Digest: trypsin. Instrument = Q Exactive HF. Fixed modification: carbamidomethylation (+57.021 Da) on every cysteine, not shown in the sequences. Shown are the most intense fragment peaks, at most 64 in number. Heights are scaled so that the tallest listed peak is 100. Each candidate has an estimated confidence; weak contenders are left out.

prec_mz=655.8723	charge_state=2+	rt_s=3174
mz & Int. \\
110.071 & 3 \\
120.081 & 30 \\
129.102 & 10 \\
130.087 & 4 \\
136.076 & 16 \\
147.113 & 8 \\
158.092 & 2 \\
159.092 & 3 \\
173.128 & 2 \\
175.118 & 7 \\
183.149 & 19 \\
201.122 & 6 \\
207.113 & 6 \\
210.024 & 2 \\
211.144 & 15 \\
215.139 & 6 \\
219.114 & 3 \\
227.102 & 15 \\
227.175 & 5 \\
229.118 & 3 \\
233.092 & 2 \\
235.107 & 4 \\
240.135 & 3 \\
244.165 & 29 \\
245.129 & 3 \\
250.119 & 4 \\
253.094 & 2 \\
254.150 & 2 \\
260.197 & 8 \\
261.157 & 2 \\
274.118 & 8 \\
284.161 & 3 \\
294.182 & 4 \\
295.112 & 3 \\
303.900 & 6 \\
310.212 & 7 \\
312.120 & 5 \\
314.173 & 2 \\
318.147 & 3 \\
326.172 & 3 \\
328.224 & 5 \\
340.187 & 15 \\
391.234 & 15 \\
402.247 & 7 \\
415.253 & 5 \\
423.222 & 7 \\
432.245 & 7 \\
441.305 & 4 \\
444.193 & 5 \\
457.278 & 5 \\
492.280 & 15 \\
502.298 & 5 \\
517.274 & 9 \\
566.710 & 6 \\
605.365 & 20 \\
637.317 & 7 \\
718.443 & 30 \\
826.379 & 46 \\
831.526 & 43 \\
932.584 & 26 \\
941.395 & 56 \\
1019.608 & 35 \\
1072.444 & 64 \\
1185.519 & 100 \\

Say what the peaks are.
imm F at 120.081, y1-H2O at 129.102, y1-NH3 at 130.087, y1 at 147.113, y2 at 244.165, b3-H2O at 274.118, internal TLL-H2O at 310.212, internal TLL at 328.224, y3 at 391.234, internal STLL at 415.253, internal TLLL at 441.305, y4 at 492.280, y5 at 605.365, y6 at 718.443, y7 at 831.526, y8 at 932.584, y9 at 1019.608

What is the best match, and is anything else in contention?
GSFSTLLLTFPK
Confidence: 0.99